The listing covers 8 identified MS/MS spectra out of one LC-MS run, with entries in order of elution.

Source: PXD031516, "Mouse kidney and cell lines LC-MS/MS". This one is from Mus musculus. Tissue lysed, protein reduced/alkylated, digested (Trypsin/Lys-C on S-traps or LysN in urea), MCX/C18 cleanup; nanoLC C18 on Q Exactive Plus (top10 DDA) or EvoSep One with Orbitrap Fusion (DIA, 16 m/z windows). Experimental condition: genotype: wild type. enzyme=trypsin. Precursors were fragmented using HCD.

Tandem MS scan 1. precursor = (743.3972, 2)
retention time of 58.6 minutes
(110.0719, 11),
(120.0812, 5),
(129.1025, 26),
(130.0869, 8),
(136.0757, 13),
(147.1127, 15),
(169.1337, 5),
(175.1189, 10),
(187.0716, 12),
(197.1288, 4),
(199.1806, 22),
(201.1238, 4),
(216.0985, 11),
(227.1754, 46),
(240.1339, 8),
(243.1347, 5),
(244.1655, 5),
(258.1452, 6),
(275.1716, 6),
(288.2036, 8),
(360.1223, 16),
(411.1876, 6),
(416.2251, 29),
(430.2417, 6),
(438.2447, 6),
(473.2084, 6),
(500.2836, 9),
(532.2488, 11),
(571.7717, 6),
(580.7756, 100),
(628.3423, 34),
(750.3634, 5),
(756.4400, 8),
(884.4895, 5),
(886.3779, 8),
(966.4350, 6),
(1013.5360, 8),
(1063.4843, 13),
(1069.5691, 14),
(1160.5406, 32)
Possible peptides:
* ILVPPTDTSGTEQK (confidence 0.99)
Mods: none | Formula: C64H108N16O24 | Share of listed intensity explained: 57% | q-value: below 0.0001 | Protein: RNA exonuclease 4 (Rexo4, Q6PAQ4) | Order not shown by the fragments: T6-D7, T8-E12
Identified fragments: 129.1025: y1-H2O, 130.0869: y1-NH3, 147.1127: y1, 169.1337: VP-CO internal, 197.1288: VP internal, 199.1806: a2, 227.1754: b2, 258.1452: y2-NH3, 275.1716: y2, 411.1876: PPTD internal, 532.2488: y10 2+, 571.7717: y11-H2O 2+, 580.7756: y11 2+, 750.3634: y7, 966.4350: y9, 1063.4843: y10, 1160.5406: y11

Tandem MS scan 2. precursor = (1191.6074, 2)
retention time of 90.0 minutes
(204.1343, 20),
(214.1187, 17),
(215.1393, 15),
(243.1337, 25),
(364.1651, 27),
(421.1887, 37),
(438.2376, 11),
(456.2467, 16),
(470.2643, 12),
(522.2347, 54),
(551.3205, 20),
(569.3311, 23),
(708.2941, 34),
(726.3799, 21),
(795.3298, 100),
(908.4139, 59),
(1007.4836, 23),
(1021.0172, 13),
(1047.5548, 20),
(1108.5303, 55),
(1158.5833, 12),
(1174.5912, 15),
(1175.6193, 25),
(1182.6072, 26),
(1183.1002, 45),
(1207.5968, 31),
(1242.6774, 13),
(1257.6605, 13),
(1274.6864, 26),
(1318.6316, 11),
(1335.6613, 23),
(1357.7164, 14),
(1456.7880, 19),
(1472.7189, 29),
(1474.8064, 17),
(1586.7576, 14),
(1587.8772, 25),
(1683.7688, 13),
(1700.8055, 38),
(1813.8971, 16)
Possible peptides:
* ELVNLINNHQVTVISGETGC[Carbamidomethyl]GK (confidence 0.99)
Mods: carbamidomethylation on C20 | Formula: C100H168N30O35S | Share of listed intensity explained: 94% | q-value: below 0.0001 | Protein: ATP-dependent DNA/RNA helicase DHX36 (Dhx36, Q8VHK9) | Order not shown by the fragments: E1-L2, G16-E17, G21-K22
Identified fragments: 204.1343: y2, 214.1187: VN internal, 215.1393: a2, 243.1337: b2, 364.1651: y3, 421.1887: y4, 438.2376: b4-H2O, 456.2467: b4, 522.2347: y5, 551.3205: b5-H2O, 569.3311: b5, 708.2941: y7, 795.3298: y8, 908.4139: y9, 1007.4836: y10, 1021.0172: y19 2+, 1047.5548: b9, 1108.5303: y11, 1158.5833: b10-NH3, 1175.6193: b10, 1182.6072: precursor-H2O 2+, 1183.1002: precursor-NH3 2+, 1207.5968: y12, 1257.6605: b11-NH3, 1274.6864: b11, 1318.6316: y13-NH3, 1335.6613: y13, 1357.7164: b12-H2O, 1456.7880: b13-H2O, 1472.7189: y14, 1474.8064: b13, 1586.7576: y15, 1587.8772: b14, 1683.7688: y16-NH3, 1700.8055: y16, 1813.8971: y17

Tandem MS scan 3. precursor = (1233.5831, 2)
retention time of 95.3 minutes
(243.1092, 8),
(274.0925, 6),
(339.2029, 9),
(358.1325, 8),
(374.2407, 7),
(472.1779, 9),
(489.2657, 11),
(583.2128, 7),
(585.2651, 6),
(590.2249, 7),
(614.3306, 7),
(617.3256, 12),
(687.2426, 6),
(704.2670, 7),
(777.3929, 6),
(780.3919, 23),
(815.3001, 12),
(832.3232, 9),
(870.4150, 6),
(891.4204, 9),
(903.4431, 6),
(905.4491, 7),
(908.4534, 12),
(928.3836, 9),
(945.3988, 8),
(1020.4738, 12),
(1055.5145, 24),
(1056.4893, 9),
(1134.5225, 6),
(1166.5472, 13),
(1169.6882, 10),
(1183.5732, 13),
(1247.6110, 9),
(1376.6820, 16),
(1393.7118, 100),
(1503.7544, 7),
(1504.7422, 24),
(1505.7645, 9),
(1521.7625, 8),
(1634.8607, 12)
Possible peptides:
* MTQNDNQLQPIQFQYQDNIK (confidence 0.90)
Mods: none | Formula: C106H164N30O36S | Share of listed intensity explained: 79% | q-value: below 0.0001 | Protein: Chromosome-associated kinesin KIF4 (Kif4, P33174) | Order not shown by the fragments: M1-D5, P10-I11, N18-K20
Identified fragments: 243.1092: QN internal, 339.2029: LQP internal, 374.2407: y3, 472.1779: QNDN internal, 489.2657: y4, 590.2249: b5, 614.3306: PIQFQ internal, 617.3256: y5, 687.2426: b6-NH3, 704.2670: b6, 777.3929: PIQFQY internal, 780.3919: y6, 815.3001: b7-NH3, 832.3232: b7, 891.4204: y7-NH3, 908.4534: y7, 928.3836: b8-NH3, 945.3988: b8, 1055.5145: y8, 1166.5472: y9-NH3, 1183.5732: y9, 1376.6820: y11-NH3, 1393.7118: y11, 1503.7544: y12-H2O, 1504.7422: y12-NH3, 1521.7625: y12, 1634.8607: y13

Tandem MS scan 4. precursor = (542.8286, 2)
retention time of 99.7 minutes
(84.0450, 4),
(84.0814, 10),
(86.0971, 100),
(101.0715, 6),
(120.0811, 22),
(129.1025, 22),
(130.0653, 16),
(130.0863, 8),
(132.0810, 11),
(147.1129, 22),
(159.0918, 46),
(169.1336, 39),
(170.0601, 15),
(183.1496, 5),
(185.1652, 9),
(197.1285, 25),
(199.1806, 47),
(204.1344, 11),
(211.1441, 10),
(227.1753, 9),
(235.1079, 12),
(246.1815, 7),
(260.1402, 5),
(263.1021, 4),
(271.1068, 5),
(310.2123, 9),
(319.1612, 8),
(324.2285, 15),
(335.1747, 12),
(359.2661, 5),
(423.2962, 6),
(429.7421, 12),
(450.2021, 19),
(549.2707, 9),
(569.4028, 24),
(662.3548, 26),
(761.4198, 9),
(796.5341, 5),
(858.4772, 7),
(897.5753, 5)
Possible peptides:
* VPLILNM[Oxidation]IR (confidence 0.90)
Mods: oxidation on M7 | Formula: C49H89N13O12S | Share of listed intensity explained: 30% | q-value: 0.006 | Protein: Mediator of RNA polymerase II transcription subunit 1 (Med1, Q925J9) | Order not shown by the fragments: V1-P2, L5-R9
Identified fragments: 86.0971: Imm-L/I, 169.1336: a2, 197.1285: b2, 310.2123: b3, 324.2285: PLI internal, 423.2962: b4

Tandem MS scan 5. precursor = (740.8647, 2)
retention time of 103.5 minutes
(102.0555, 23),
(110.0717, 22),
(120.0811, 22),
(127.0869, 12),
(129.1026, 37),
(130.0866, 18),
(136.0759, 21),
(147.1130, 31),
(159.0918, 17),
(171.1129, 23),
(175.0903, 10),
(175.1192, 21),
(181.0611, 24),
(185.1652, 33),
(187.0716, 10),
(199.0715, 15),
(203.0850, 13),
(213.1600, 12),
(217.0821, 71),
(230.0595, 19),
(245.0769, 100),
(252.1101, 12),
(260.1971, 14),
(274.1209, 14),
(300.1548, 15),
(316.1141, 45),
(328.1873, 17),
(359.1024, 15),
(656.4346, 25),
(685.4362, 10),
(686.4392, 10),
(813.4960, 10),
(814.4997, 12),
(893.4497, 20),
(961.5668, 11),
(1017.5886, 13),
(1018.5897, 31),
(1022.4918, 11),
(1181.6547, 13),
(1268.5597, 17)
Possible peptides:
* VIDMESLQNEFR (confidence 0.90)
Mods: none | Formula: C63H101N17O22S | Share of listed intensity explained: 20% | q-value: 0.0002 | Protein: Centromere-associated protein E (Cenpe, Q6RT24) | Order not shown by the fragments: V1-I2, S6-F11
Identified fragments: 102.0555: Imm-E, 120.0811: Imm-F, 175.1192: y1, 185.1652: a2, 213.1600: b2, 328.1873: b3, 893.4497: y7, 1022.4918: y8, 1268.5597: y10
Probably co-isolated: LGEYGFQNAILVR [z=2] - 171.1129: b2, 300.1548: b3, 685.4362: y6, 813.4960: y7, 1017.5886: y9

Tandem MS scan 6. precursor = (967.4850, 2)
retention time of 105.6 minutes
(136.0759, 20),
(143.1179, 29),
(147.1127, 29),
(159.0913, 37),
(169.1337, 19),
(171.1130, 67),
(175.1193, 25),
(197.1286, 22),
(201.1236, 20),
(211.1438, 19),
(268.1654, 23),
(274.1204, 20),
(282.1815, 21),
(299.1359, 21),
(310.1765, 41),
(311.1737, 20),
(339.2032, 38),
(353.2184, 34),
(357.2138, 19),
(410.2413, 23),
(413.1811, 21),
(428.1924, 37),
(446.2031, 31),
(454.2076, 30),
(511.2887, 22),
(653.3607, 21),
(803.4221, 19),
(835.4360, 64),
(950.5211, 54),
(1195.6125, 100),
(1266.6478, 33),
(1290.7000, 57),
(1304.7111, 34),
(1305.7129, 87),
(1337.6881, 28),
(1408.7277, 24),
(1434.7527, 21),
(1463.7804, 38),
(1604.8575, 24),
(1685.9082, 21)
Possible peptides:
* EPSWGSPATAPYSLETLK (confidence 0.90)
Mods: none | Formula: C88H132N20O29 | Share of listed intensity explained: 18% | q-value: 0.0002 | Protein: Solute carrier family 4 (anion exchanger), member 1, adaptor protein (Slc4a1ap, E9PX68) | Order not shown by the fragments: E1-W4, G5-S6, P7-T9, P11-L17
Identified fragments: 136.0759: Imm-Y, 147.1127: y1, 159.0913: Imm-W, 511.2887: y9 2+, 950.5211: y8, 1290.7000: y12, 1434.7527: y14
Probably co-isolated: AVGTPVAAAPSSSFTPGFLR [z=2] - 171.1130: b2, 175.1193: y1, 1195.6125: y11, 1266.6478: y12, 1337.6881: y13, 1408.7277: y14, 1604.8575: y16

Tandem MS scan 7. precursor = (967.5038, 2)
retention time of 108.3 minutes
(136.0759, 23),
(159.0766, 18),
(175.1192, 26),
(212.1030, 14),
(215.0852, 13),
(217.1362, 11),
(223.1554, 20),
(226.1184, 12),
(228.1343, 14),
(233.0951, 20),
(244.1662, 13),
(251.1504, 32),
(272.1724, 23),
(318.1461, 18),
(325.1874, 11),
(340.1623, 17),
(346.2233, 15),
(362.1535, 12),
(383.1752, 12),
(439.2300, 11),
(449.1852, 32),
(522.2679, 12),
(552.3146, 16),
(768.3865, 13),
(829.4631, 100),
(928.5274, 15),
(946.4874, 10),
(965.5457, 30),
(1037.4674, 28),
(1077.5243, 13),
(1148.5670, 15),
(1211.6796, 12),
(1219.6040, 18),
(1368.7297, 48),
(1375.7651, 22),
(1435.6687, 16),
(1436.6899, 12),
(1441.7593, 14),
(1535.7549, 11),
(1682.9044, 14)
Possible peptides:
* MTFSVPNQTVPQVNIMK (confidence 0.90)
Mods: none | Formula: C85H140N22O25S2 | Share of listed intensity explained: 37% | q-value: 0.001 | Protein: Inositol polyphosphate 5-phosphatase OCRL (Ocrl, Q6NVF0) | Order not shown by the fragments: M1-T2, F3-V5, P6-T9, P11-K17
Identified fragments: 215.0852: b2-H2O, 233.0951: b2, 325.1874: VPQ internal, 340.1623: PNQ internal, 362.1535: b3-H2O, 439.2300: VPNQ internal, 449.1852: b4-H2O, 552.3146: PQVNI internal, 829.4631: y7, 928.5274: y8, 1368.7297: y12

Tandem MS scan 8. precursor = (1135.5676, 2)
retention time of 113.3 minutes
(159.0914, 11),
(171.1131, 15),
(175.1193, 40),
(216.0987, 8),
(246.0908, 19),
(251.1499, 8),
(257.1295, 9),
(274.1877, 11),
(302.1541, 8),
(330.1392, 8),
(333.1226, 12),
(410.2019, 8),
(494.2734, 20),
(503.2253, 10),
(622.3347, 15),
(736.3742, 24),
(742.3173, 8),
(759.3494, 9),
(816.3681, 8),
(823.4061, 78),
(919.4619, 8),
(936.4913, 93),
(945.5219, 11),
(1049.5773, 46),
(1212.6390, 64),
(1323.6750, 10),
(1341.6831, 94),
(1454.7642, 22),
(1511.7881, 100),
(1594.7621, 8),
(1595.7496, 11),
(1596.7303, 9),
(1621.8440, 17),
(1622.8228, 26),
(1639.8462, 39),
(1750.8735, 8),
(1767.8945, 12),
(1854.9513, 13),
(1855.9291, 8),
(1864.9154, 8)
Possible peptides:
* AVMNSQQGIEYILSNQGYVR (confidence 0.99)
Mods: none | Formula: C98H156N28O32S | Share of listed intensity explained: 90% | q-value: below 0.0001 | Protein: Inverted formin-2 (Inf2, Q0GNC1) | Order not shown by the fragments: A1-V2, G17-Y18
Identified fragments: 171.1131: b2, 175.1193: y1, 216.0987: SQ internal, 246.0908: MN internal, 274.1877: y2, 302.1541: b3, 330.1392: NSQ internal, 333.1226: MNS internal, 494.2734: y4, 503.2253: b5, 622.3347: y5, 736.3742: y6, 742.3173: b7-NH3, 759.3494: b7, 816.3681: b8, 823.4061: y7, 919.4619: y8-NH3, 936.4913: y8, 1049.5773: y9, 1212.6390: y10, 1323.6750: y11-H2O, 1341.6831: y11, 1454.7642: y12, 1511.7881: y13, 1621.8440: y14-H2O, 1622.8228: y14-NH3, 1639.8462: y14, 1750.8735: y15-NH3, 1767.8945: y15, 1854.9513: y16